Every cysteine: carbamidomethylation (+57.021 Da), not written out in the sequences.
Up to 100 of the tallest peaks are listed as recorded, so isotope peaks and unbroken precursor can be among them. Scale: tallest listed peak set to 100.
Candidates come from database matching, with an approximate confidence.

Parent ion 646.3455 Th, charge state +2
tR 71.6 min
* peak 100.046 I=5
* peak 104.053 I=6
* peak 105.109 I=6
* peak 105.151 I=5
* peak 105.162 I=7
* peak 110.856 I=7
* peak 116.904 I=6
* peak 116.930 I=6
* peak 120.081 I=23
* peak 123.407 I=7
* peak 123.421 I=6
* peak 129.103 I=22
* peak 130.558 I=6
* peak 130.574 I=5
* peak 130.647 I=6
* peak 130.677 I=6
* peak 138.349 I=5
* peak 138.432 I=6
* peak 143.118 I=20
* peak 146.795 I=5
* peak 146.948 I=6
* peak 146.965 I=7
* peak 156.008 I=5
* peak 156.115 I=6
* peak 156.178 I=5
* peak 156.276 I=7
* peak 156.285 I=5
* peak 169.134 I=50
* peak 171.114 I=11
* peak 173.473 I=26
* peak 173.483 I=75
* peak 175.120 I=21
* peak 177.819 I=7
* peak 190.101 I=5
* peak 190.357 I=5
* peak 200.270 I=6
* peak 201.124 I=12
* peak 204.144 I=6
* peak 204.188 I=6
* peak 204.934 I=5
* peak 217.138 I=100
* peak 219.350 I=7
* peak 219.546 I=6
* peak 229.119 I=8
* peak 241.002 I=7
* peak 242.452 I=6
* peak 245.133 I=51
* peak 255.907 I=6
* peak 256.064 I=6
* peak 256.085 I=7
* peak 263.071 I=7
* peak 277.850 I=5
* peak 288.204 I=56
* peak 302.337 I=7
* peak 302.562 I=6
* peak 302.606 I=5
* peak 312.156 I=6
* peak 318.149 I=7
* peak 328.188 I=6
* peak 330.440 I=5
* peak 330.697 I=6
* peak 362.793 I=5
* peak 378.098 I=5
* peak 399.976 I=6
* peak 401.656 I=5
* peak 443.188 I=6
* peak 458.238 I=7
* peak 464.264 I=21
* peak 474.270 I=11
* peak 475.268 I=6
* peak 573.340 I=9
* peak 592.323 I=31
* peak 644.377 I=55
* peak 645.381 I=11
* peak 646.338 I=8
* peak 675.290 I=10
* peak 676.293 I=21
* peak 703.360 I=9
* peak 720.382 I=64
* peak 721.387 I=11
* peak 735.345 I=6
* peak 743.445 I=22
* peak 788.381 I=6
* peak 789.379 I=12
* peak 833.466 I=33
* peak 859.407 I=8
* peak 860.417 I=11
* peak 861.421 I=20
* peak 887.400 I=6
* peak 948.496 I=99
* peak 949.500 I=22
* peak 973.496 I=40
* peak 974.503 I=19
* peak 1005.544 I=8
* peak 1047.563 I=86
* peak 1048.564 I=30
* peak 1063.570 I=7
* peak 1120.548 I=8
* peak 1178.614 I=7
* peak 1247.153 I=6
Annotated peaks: M immonium = 104.05 | F immonium = 120.08 | y1 = 175.12 | a2 = 217.14 | b2 = 245.13 | internal VDI = 328.19 | y4 = 464.26 | y5 = 592.32 | y6-NH3 = 703.36 | y6 = 720.38 | y6 M+1 = 721.39 | y7 = 833.47 | y8 = 948.50 | y8 M+1 = 949.50 | y9 = 1047.56 | y9 M+1 = 1048.56 | y10 = 1178.61
What it could be:
- LMVDIQQFAAR (very high, 99%)
Mods: none
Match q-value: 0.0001
Taxon: Nitratidesulfovibrio vulgaris
Neutral mass: 1290.676 Da
Order not shown by the fragments: F8-A10
Another precursor seems to contribute: GLM(+15.99)DDVAVADIR, charge 2, m/z 645.82; its peaks: b2 = 171.11 | y2 = 288.20 | b3 = 318.15 | y4 = 474.27 | y5 = 573.34 | y6 = 644.38 | y7 = 743.45 | y9 = 973.50

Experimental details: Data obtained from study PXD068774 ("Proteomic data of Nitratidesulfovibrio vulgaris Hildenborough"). The sample was obtained from Nitratidesulfovibrio vulgaris str. Hildenborough. Sample conditions: strain: Hildenborough DSM 644; material: whole cell pellet; treatment: no sulfamethoxazole; dose: 0 µM; medium: hydrogen, acetate, sulfate; time: day 31, late stationary phase; extract: tryptic digest of crude extract. The protease here was trypsin. Acquisition: HCD on Orbitrap Fusion.